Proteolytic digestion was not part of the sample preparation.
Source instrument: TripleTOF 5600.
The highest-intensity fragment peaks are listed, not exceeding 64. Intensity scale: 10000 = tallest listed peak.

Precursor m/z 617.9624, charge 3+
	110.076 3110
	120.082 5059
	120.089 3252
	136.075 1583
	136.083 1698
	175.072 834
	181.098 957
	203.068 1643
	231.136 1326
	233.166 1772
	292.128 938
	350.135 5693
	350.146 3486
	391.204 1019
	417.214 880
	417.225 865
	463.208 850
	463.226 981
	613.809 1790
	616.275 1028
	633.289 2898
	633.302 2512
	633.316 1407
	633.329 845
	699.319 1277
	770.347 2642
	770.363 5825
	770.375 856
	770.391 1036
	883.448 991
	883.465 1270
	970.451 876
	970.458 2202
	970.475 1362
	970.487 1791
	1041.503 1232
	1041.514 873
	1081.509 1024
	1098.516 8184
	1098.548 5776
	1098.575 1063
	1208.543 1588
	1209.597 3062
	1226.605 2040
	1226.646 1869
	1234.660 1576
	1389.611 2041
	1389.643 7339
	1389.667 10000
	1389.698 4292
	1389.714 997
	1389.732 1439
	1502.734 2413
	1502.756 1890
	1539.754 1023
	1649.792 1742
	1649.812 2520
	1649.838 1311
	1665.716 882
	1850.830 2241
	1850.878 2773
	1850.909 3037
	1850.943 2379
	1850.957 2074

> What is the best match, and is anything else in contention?
SDFIYQGASLHNQTDR, probability 99%

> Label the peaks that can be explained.
immonium F: 120.082
immonium Y: 136.075
a2: 175.072
b2: 203.068
b3: 350.135
y3: 391.204
b4: 463.226
y11(2+): 613.809
y5-NH3: 616.275
y5: 633.289
y6: 770.347
y7: 883.448
y8: 970.475
y9: 1041.503
y10-NH3: 1081.509
y10: 1098.516
y11-H2O: 1208.543
y11-NH3: 1209.597
y11: 1226.605
y12: 1389.643
y13: 1502.734
y14: 1649.812

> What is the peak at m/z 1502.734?
m/z 1502.734 represents y13, namely the last 13 residues (IYQGASLHNQTDR), charge 1+.

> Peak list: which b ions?
b2, b3 and b4.

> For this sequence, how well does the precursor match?
The m/z should be 617.9589 in theory, so the error is +5.7 ppm.

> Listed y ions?
y3, y5, y6, y7, y8, y9, y10, y11, y12, y13 and y14.